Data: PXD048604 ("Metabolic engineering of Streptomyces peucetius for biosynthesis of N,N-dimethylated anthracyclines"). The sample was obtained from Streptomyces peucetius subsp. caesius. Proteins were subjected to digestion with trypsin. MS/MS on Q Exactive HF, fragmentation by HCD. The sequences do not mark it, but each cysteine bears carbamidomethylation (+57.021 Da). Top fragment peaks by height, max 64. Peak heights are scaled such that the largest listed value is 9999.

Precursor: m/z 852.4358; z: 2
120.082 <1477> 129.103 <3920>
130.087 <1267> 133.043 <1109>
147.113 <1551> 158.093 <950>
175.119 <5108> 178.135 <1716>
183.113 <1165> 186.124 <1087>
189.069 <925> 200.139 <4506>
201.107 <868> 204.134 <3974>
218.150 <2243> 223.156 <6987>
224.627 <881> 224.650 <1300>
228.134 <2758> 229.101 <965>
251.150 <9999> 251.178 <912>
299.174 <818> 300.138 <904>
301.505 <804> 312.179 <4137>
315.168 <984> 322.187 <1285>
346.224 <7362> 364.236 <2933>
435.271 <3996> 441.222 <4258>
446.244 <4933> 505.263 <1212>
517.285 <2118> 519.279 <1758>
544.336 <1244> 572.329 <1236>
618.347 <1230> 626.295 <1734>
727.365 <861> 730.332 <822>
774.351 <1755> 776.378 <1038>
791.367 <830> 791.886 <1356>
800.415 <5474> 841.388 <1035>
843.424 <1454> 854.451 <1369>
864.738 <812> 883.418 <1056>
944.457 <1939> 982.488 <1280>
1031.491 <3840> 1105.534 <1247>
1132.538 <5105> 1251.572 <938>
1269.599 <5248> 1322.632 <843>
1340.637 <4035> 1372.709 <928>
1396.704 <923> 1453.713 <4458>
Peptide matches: {"HLLAHTSGLAFDEHR": "very strong"}
Theoretical neutral mass: 1702.8540 Da
Mass error: +1.8 ppm
Share of listed intensity explained: 56%
Bond coverage: 10 of 14
Protein: Beta-lactamase family protein (OGH68_10790, A0ABY6I4M3)
Organism: Streptomyces peucetius
Residues whose order the peaks leave open: H1-L2, G8-L9, A10-D12
What each peak is: immonium F (120.082); y1-17 (158.093); y1 (175.119); a2 (223.156); b2 (251.150); y2 (312.179); internal LAH (322.187); b3-18 (346.224); b3 (364.236); b4 (435.271); y3 (441.222); a5 (544.336); b5 (572.329); y11-18(2+) (626.295); y13(2+) (727.365); y6 (774.351); prec-18(2+) (843.424); y8 (944.457); y9 (1031.491); y10 (1132.538); y11 (1269.599); y12-18 (1322.632); y12 (1340.637); y13 (1453.713)